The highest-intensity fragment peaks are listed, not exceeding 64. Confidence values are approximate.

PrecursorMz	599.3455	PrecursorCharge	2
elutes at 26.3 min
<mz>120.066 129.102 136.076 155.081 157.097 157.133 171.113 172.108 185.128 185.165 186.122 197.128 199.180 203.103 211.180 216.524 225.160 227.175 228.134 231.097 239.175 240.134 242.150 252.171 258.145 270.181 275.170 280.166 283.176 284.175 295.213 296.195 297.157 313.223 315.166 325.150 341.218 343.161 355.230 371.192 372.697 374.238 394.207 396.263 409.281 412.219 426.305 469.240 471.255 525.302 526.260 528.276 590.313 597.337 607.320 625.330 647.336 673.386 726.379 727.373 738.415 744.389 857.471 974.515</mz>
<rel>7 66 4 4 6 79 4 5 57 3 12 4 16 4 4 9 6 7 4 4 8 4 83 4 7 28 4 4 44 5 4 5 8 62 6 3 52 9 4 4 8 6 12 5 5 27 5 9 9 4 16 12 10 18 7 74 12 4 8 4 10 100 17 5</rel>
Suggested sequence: AIGVIPGKEGGVT [99%]
Modified residues: none
Chemical formula: C53H92N14O17
Precursor mass error: -0.0 ppm
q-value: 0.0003
Residues the ladder does not order: A1-I2, K8-V12
Fragment matches:
y8 744.39
b3 242.15
a2 157.13
internal GV-CO 129.10
a4 313.22
b2 185.13
b4 341.22
internal PGK 283.18
internal IGV 270.18
internal PGKE 412.22
y9 857.47
internal PGKEGG 526.26
internal GK 186.12
y7 647.34
y6 590.31
internal PGKEG 469.24
internal EGGV 343.16
y8-H2O 726.38
y8^2 372.70
y3-H2O 258.15
y1 120.07
y4-H2O 315.17
internal GV 157.10
internal IPGK 396.26
internal IG 171.11
internal PG 155.08

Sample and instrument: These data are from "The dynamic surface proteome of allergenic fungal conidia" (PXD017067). Protease for the digest: trypsin. Recorded on Q Exactive.